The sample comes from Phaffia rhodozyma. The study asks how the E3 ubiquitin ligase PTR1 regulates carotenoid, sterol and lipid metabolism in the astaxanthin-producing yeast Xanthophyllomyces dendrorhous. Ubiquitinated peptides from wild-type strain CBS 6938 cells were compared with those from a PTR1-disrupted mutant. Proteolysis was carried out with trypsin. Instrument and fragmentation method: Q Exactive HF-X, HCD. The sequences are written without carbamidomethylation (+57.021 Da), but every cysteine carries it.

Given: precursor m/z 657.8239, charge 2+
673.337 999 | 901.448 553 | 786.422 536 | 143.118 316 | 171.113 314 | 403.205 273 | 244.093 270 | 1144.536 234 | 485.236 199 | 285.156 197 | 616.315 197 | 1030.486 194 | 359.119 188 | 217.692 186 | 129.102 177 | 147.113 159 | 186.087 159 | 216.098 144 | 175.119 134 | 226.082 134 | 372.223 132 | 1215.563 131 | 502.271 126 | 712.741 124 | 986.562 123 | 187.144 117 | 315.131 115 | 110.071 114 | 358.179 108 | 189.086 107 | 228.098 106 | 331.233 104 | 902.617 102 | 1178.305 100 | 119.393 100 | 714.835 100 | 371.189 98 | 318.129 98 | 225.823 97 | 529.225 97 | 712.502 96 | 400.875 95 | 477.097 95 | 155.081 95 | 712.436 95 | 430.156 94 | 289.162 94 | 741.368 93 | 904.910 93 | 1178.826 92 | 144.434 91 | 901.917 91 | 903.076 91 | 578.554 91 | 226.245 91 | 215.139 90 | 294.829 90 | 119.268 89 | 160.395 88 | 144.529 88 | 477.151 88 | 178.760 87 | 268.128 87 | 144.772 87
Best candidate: VANEDLGNVNRN
Certainty: 99%
Chemical formula: C52H87N19O21 | Precursor error: +0.7 ppm | Protein match: Fructose-bisphosphate aldolase (A0A0F7SJ72) | Position in protein: 349-360 | Taxon: Phaffia rhodozyma | Measured neutral mass: 1313.633 Da | Order taken from the database: R11-N12
Marked peaks:
673.337 999 "y6" | 901.448 553 "y8" | 786.422 536 "y7" | 143.118 316 "a2" | 171.113 314 "b2" | 403.205 273 "y3" | 244.093 270 "int. NE" | 1144.536 234 "y10" | 485.236 199 "unassigned" | 285.156 197 "b3" | 616.315 197 "y5" | 1030.486 194 "y9" | 359.119 188 "int. NED" | 217.692 186 "unassigned" | 129.102 177 "unassigned" | 147.113 159 "unassigned" | 186.087 159 "int. AN" | 216.098 144 "int. NE-CO" | 175.119 134 "unassigned" | 226.082 134 "int. NE-H2O" | 372.223 132 "unassigned" | 1215.563 131 "y11" | 502.271 126 "y4" | 712.741 124 "unassigned" | 986.562 123 "unassigned" | 187.144 117 "unassigned" | 315.131 115 "int. ANE" | 110.071 114 "unassigned" | 358.179 108 "unassigned" | 189.086 107 "unassigned" | 228.098 106 "unassigned" | 331.233 104 "unassigned" | 902.617 102 "unassigned" | 1178.305 100 "unassigned" | 119.393 100 "unassigned" | 714.835 100 "unassigned" | 371.189 98 "unassigned" | 318.129 98 "unassigned" | 225.823 97 "unassigned" | 529.225 97 "b5" | 712.502 96 "unassigned" | 400.875 95 "unassigned" | 477.097 95 "unassigned" | 155.081 95 "unassigned" | 712.436 95 "unassigned" | 430.156 94 "int. ANED" | 289.162 94 "y2" | 741.368 93 "unassigned" | 904.910 93 "unassigned" | 1178.826 92 "unassigned" | 144.434 91 "unassigned" | 901.917 91 "unassigned" | 903.076 91 "unassigned" | 578.554 91 "unassigned" | 226.245 91 "unassigned" | 215.139 90 "unassigned" | 294.829 90 "unassigned" | 119.268 89 "unassigned" | 160.395 88 "unassigned" | 144.529 88 "unassigned" | 477.151 88 "unassigned" | 178.760 87 "unassigned" | 268.128 87 "b3-NH3" | 144.772 87 "unassigned"